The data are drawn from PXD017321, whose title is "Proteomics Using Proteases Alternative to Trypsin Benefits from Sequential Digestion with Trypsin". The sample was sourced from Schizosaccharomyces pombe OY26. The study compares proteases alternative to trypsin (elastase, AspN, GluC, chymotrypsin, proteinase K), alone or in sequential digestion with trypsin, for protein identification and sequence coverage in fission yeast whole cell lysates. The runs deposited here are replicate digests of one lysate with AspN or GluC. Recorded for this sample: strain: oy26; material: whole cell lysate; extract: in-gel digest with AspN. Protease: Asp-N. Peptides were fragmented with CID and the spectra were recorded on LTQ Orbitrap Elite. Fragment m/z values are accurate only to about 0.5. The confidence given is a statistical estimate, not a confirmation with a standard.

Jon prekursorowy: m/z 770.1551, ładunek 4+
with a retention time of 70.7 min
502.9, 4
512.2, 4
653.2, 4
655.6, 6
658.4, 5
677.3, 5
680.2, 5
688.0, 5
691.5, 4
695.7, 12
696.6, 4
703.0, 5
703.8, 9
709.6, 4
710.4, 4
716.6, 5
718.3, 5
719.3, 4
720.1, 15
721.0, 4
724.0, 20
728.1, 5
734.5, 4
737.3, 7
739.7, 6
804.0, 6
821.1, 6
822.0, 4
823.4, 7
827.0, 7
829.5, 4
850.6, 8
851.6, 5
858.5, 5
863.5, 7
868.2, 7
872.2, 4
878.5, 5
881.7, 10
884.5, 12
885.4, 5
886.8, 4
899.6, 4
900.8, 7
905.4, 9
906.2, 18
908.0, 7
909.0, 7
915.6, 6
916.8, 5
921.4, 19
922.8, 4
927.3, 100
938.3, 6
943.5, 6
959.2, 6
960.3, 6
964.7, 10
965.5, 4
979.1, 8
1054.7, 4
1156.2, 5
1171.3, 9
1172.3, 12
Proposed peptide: DAIGATAHPHTMLGVTKQGLAAITM[Oxidation]TRGNK (very likely, 90%)
PTMs: oxidation on M25
Formula: C130H221N41O41S2
Theoretical neutral mass: 3076.5910 Da
Share of listed intensity explained: 11%
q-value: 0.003
Precursor neutral mass: 3076.591 Da
Marked peaks:
b8+ 737.3
y7+ 823.4
y17++ 881.7
y25+++ 884.5
y28+++ 964.7
y22++ 1171.3